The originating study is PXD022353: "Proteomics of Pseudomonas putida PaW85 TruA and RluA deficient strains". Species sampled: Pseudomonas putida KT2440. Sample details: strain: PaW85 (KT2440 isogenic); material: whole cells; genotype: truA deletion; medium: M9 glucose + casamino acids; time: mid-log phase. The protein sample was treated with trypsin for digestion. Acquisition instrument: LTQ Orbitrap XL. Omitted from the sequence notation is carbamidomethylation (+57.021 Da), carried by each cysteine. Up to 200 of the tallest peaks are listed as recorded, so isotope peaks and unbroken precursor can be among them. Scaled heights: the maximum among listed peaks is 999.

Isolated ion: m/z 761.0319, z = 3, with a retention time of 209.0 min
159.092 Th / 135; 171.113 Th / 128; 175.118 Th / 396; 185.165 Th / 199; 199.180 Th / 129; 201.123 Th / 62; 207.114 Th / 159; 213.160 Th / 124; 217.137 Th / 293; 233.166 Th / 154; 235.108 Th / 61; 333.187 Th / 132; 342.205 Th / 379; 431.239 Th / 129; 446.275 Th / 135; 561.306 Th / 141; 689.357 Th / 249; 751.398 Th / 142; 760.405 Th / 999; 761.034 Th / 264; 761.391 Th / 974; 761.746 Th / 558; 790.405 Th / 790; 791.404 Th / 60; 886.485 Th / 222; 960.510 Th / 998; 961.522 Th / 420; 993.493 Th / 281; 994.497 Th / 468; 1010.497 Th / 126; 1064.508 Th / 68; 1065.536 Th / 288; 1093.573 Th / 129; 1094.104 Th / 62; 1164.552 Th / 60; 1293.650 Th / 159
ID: MIGDGNGEFSEALGLTQDLSAR (prob. 90%)
Modifications: none
Formula: C95H153N27O36S
Precursor error: +2.0 ppm
Protein match: Glutathione-dependent peroxiredoxin (PP_2700, Q88JE9)
Location: 103-124
Precursor neutral mass: 2280.074 Da
Identified fragments: y1 +R at 175.12 | y3 +SA at 333.19 | y4 +L at 446.28 | y5 +D at 561.31 | y6 +Q at 689.36 | y7 +T at 790.41 | y9 +GL at 960.51 | a2 at 217.14 | precursor^3 at 761.03 | int. IG at 171.11 | int. LS at 201.12 | int. FS-CO at 207.11 | int. FS at 235.11 | y7 iso1 at 791.40 | y9 iso1 at 961.52